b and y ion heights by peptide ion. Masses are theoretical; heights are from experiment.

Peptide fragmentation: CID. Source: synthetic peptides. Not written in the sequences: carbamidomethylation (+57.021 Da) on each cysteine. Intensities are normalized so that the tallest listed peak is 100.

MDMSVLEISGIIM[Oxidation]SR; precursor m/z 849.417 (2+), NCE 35
(247.075,2)(b2)  (262.151,5)(y2)  (378.115,2)(b3)  (409.186,25)(y3)  (446.750,2)(y8(2+))
(465.147,1)(b4)  (522.270,58)(y4)  (564.216,10)(b5)  (617.347,2)(y11(2+))  (635.354,18)(y5)
(677.300,13)(b6)  (692.376,100)(y6)  (726.383,7)(y13(2+))  (779.408,100)(y7)  (806.342,26)(b7)
(892.492,51)(y8)  (919.426,35)(b8)  (1006.458,38)(b9)  (1021.535,45)(y9)  (1063.480,8)(b10)
(1134.619,63)(y10)  (1176.564,40)(b11)  (1233.687,6)(y11)  (1289.648,21)(b12)  (1320.719,3)(y12)
(1436.683,13)(b13)  (1523.715,4)(b14)

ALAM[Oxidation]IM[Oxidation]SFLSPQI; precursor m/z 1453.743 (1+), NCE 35
(663.320,5)(b6)  (750.352,3)(b7)  (897.421,19)(b8)  (938.465,2)(y8)  (1010.505,34)(b9)
(1051.549,3)(y9)  (1097.537,100)(b10)  (1194.590,2)(b11)  (1269.622,5)(y11)  (1322.648,18)(b12)

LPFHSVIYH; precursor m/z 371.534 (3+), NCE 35
(156.077,10)(y1)  (211.144,3)(b2)  (248.139,2)(b4(2+))  (266.150,5)(y4(2+))  (291.655,2)(b5(2+))
(309.666,2)(y5(2+))  (319.140,3)(y2)  (341.190,2)(b6(2+))  (378.195,3)(y6(2+))  (432.224,6)(y3)
(451.730,18)(y7(2+))  (495.271,2)(b4)  (500.256,100)(y8(2+))  (531.293,2)(y4)  (618.325,2)(y5)
(755.383,2)(y6)

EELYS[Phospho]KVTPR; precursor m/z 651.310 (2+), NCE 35
(259.092,12)(b2)  (272.172,81)(y2)  (300.695,9)(y5(2+))  (372.177,22)(b3)  (373.219,100)(y3)
(384.194,7)(y6(2+))  (415.670,7)(b6(2+))  (465.204,17)(b7(2+))  (472.288,21)(y4)  (515.728,7)(b8(2+))
(522.268,37)(y8(2+))  (535.240,43)(b4)  (564.255,27)(b9(2+))  (586.789,40)(y9(2+))  (600.383,48)(y5)
(767.381,17)(y6)  (830.333,8)(b6)  (929.402,26)(b7)  (930.444,18)(y7)  (1030.449,14)(b8)
(1127.502,10)(b9)  (1172.571,7)(y9)

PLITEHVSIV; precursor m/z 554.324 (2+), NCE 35
(211.144,37)(b2)  (231.170,15)(y2)  (318.202,10)(y3)  (324.228,14)(b3)  (342.190,5)(y6(2+))
(346.192,4)(b6(2+))  (392.714,2)(y7(2+))  (395.727,33)(b7(2+))  (417.271,7)(y4)  (425.276,15)(b4)
(439.243,82)(b8(2+))  (449.256,8)(y8(2+))  (495.785,100)(b9(2+))  (505.798,29)(y9(2+))  (683.372,19)(y6)
(691.377,28)(b6)  (784.420,46)(y7)  (790.446,36)(b7)  (877.478,49)(b8)  (897.504,71)(y8)
(990.562,21)(b9)  (1010.588,9)(y9)

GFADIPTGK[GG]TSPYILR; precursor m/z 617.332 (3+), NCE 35
(205.097,5)(b2)  (276.134,3)(b3)  (288.203,7)(y2)  (331.205,9)(y5(2+))  (374.721,3)(y6(2+))
(391.161,7)(b4)  (401.287,2)(y3)  (425.245,1)(y7(2+))  (501.256,3)(b9(2+))  (504.245,37)(b5)
(546.314,3)(y8(2+))  (551.780,6)(b10(2+))  (564.350,4)(y4)  (574.825,5)(y9(2+))  (595.296,25)(b11(2+))
(601.298,2)(b6)  (625.349,1)(y10(2+))  (661.403,39)(y5)  (673.875,100)(y11(2+))  (702.346,2)(b7)
(725.354,2)(b13(2+))  (730.417,11)(y12(2+))  (748.435,9)(y6)  (759.367,1)(b8)  (787.930,23)(y13(2+))
(823.449,91)(y14(2+))  (838.438,2)(b15(2+))  (849.483,4)(y7)  (1102.553,1)(b10)  (1189.585,2)(b11)

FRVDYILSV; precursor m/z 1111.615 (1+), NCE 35
(403.245,6)(b3)  (518.272,100)(b4)  (594.350,2)(y5)  (681.336,22)(b5)  (709.377,1)(y6)
(794.420,15)(b6)  (907.504,28)(b7)  (964.546,2)(y8)  (994.536,27)(b8)

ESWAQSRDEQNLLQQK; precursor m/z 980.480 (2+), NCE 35
(403.230,9)(y3)  (474.198,2)(b4)  (516.314,14)(y4)  (602.257,5)(b5)  (609.263,5)(b10(2+))
(629.398,9)(y5)  (666.284,9)(b11(2+))  (679.855,5)(y11(2+))  (689.289,2)(b6)  (722.826,18)(b12(2+))
(743.441,16)(y6)  (779.403,11)(y13(2+))  (843.398,9)(b14(2+))  (845.390,14)(b7)  (871.500,14)(y7)
(872.442,27)(y14(2+))  (907.427,16)(b15(2+))  (915.958,100)(y15(2+))  (960.417,32)(b8)  (1000.542,23)(y8)
(1089.460,23)(b9)  (1115.569,11)(y9)  (1217.518,20)(b10)  (1271.670,2)(y10)  (1331.561,18)(b11)
(1358.702,11)(y11)  (1444.645,45)(b12)  (1486.761,5)(y12)  (1557.798,64)(y13)  (1685.788,45)(b14)
(1813.846,5)(b15)

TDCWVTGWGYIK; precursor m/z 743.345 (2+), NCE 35
(260.197,3)(y2)  (377.113,8)(b3)  (423.260,10)(y3)  (462.253,1)(y8(2+))  (480.282,43)(y4)
(555.293,1)(y9(2+))  (563.192,11)(b4)  (635.308,50)(y10(2+))  (662.260,39)(b5)  (666.361,14)(y5)
(692.821,2)(y11(2+))  (723.382,43)(y6)  (763.308,12)(b6)  (820.329,6)(b7)  (824.430,100)(y7)
(923.499,50)(y8)  (1006.409,29)(b8)  (1063.430,11)(b9)  (1109.578,30)(y9)  (1226.494,9)(b10)
(1269.609,6)(y10)  (1339.578,16)(b11)